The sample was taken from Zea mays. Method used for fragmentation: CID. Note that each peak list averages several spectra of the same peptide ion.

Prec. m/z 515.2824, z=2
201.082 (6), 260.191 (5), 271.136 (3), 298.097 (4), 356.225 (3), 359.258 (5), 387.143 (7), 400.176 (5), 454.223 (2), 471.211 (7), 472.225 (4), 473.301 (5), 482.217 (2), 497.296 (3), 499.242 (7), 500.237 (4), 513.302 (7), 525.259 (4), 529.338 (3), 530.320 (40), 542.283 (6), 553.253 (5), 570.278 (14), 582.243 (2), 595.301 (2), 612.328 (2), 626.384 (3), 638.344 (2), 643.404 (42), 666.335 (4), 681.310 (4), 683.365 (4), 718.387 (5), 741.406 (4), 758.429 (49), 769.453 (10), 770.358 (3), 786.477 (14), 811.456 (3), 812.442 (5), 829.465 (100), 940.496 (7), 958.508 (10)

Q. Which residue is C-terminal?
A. K, lysine.

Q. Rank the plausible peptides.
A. AEADLGNVLK
ID confidence: 99%

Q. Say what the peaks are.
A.
y8: 829.465
y7: 758.429
y6: 643.404
y5: 530.320
y9: 958.508
b4: 387.143
y9-H2O: 940.496
y5-NH3: 513.302
b2: 201.082
y8-NH3: 812.442
y4: 473.301
y3: 359.258
y2: 260.191
internal DLGN: 400.176
y7-NH3: 741.406
internal GNV: 271.136
b8: 770.358
y6-NH3: 626.384
y8-H2O: 811.456
b5-H2O: 482.217

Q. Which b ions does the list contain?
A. b2, b4 and b8.

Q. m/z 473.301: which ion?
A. That peak, m/z 473.301, is y4: the last 4 residues (NVLK), charge 1+.